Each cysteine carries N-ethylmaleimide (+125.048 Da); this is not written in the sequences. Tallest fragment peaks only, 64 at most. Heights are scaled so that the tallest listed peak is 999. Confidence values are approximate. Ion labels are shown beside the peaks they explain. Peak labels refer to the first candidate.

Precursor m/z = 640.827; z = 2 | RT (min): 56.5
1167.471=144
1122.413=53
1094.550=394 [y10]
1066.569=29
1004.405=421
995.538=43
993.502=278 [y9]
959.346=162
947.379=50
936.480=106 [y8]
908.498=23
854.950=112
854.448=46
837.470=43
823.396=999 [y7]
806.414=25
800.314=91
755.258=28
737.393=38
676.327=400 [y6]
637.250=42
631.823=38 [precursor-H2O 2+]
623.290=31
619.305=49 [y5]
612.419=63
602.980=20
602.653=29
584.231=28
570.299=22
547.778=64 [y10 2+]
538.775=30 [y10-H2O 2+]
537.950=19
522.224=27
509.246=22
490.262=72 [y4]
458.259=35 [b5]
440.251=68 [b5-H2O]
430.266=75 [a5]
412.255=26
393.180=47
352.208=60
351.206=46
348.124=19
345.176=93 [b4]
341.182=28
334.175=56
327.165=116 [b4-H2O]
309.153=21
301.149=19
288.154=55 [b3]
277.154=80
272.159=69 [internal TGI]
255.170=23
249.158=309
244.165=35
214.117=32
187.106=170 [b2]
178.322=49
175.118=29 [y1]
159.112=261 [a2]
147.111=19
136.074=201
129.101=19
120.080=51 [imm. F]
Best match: SVTGIFGESVER
ID confidence: very high, 99%
Other possibilities: none
Matched intensity: 56%; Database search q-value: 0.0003; Neutral mass: 1279.639 Da; Residues the ladder does not order: S1-V2, S9-E11

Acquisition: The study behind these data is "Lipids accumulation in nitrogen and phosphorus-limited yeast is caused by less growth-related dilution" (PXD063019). The study's record names Yarrowia lipolytica and Rhodotorula toruloides. Sample details: strain: IFO0880; material: cells; method: label-free data-dependent acquisition, Orbitrap Fusion Lumos. Digested with trypsin. Fragmented by HCD.